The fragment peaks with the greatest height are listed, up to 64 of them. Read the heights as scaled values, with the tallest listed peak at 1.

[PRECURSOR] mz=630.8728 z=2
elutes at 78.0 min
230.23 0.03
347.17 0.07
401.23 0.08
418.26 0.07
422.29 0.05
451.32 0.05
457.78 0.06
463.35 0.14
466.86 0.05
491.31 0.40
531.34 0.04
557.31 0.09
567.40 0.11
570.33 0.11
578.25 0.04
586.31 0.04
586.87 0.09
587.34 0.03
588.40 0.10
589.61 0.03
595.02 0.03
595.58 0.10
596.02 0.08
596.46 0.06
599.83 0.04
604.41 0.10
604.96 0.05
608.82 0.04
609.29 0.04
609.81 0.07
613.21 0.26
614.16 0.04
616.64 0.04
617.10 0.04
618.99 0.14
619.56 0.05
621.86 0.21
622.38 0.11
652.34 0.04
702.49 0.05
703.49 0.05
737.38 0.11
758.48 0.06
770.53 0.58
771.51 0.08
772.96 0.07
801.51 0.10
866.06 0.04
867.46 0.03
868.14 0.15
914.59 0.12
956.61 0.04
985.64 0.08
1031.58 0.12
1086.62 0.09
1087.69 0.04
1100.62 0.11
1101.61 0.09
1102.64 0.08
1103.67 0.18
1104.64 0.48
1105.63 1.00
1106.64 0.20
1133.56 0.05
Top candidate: [TMTpro]-WPNVLATR
Assignment confidence: 0.99
Modified residues: a TMTpro tag on the N-terminus | Elemental formula: C52[13C]7H94N14[15N]2O14 | Monoisotopic mass: 1259.7311 Da | Precursor error: -0.0 ppm | Intensity explained: 30% | Observed mass: 1259.731 Da | Stretches of unproven order: none
Interpreted peaks:
m/z 347.17: y3
m/z 770.53: y7
m/z 491.31: b1
m/z 588.40: b2
m/z 702.49: b3
m/z 801.51: b4
m/z 914.59: b5
m/z 985.64: b6
m/z 1086.62: b7
m/z 570.33: b2-18
m/z 463.35: a1
m/z 621.86: precursor-18^2
m/z 771.51: y7 iso1
m/z 1087.69: b7 iso1

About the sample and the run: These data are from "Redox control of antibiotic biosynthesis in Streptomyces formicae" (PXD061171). Origin (species): Streptomyces formicae. Recorded for this sample: material: whole-cell biomass; medium: SFM agar; time: 5 days growth. The peptides result from digestion with trypsin. Spectra from Orbitrap Eclipse, fragmentation method CID. Low-resolution MS/MS; allow 0.5 m/z on fragment masses.